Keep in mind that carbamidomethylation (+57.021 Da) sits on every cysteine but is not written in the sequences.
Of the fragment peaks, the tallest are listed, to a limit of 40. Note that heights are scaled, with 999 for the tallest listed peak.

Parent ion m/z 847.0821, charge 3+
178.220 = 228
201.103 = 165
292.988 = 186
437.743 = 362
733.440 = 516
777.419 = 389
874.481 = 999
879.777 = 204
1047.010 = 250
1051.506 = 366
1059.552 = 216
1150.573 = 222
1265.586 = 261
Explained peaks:
| m/z | ion |
|---|---|
| 777.419 | y7 |
| 874.481 | y8 +P |
| 437.743 | y8²⁺ |
| 1059.552 | y10 +NA |
| 1051.506 | b9 |
| 1150.573 | b10 +V |
| 1265.586 | b11 +D |
Top candidate: VRPFSMFDAVDQSNAPPSFGTLR 0.90
Mods: none; Chemical formula: C113H171N31O34S; Precursor mass error: -3.2 ppm; Matched intensity: 65%; Bonds covered: 6 of 22; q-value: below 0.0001; Protein match: Apoptosis-stimulating of p53 protein 2 (TP53BP2, Q13625); Protein positions: 454-476; Organism: Homo sapiens; Stretches of unproven order: V1-A9, Q12-S13, N14-A15, P17-R23

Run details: The sample originates from Homo sapiens. Sample details: material: retinal pigment epithelium, organelle-enriched fraction; clinical group: early AMD (Minnesota Grading System stage 2). Cleaved with trypsin. Mass spectrometer: Orbitrap Fusion Lumos.